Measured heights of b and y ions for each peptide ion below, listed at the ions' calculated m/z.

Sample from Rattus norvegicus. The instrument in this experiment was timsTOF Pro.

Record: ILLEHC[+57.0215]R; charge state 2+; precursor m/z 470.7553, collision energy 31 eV
227.175:237 b2
335.150:213 y2
469.302:101 b4
472.209:181 y3
601.251:290 y4
714.335:999 y5
827.419:133 y6

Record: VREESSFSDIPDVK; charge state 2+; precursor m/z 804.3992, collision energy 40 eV
246.181:456 y2
458.261:999 y4
514.262:266 b4
571.345:255 y5
688.326:255 b6
773.404:49 y7
922.427:228 b8
1037.453:114 b9
1150.537:261 b10
1362.617:98 b12

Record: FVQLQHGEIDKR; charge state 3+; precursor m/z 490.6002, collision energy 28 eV
303.214:341 y2
531.325:424 y4
548.299:999 y9 2+
612.328:534 y10 2+
661.862:327 y11 2+
717.389:299 y6
854.448:341 y7
982.506:198 y8

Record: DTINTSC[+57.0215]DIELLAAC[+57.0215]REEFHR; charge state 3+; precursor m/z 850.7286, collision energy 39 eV
217.082:266 b2
330.166:771 b3
444.209:619 b4
517.235:637 y7 2+
545.257:447 b5
588.289:542 y4
632.289:400 b6
765.878:466 y12 2+
822.420:523 y13 2+
873.433:86 y6
879.933:285 y14 2+
959.949:552 y15 2+
1003.465:695 y16 2+
1020.430:381 b9
1046.470:523 b18 2+
1053.988:818 y17 2+
1111.010:999 y18 2+
1167.552:742 y19 2+

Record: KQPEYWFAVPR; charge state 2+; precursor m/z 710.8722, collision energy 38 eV
257.161:999 b2
272.172:455 y2
371.240:333 y3
483.256:155 b4
589.346:239 y5
775.425:416 y6
938.488:372 y7
1067.531:239 y8
1164.584:55 y9
1292.642:133 y10

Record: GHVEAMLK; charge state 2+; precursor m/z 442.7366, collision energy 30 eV
294.156:896 b3
423.199:500 b4
462.274:896 y4
494.236:735 b5
591.317:720 y5
625.276:999 b6
690.385:514 y6

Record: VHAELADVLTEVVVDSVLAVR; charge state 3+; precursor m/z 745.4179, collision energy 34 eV
308.172:999 b3
474.761:782 b9 2+
525.285:566 b10 2+
528.824:447 y10 2+
589.806:671 b11 2+
621.336:245 b6
736.362:461 b7
807.459:168 y15 2+
835.431:307 b8
948.515:391 b9
999.560:251 y19 2+
1049.563:196 b10
1056.641:161 y10
1178.605:314 b11
1185.684:328 y11
1286.731:545 y12

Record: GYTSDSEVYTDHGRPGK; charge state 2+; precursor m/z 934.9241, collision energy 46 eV
221.092:999 b2
301.187:388 y3
409.172:611 b4
457.288:374 y4
514.310:474 y5
651.369:323 y6
740.273:402 b7
867.443:460 y8
1002.405:352 b9
1030.506:316 y9
1355.539:439 b12

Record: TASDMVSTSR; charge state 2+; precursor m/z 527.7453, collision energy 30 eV
260.124:154 b3
262.151:110 y2
363.199:141 y3
375.151:160 b4
450.231:314 y4
506.192:133 b5
549.299:332 y5
680.340:434 y6
692.292:170 b7
795.367:466 y7
882.399:999 y8
953.436:173 y9

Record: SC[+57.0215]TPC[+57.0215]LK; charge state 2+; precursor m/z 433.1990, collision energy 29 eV
349.118:148 b3
420.228:550 y3
517.280:999 y4
606.201:479 b5
618.328:869 y5
778.359:65 y6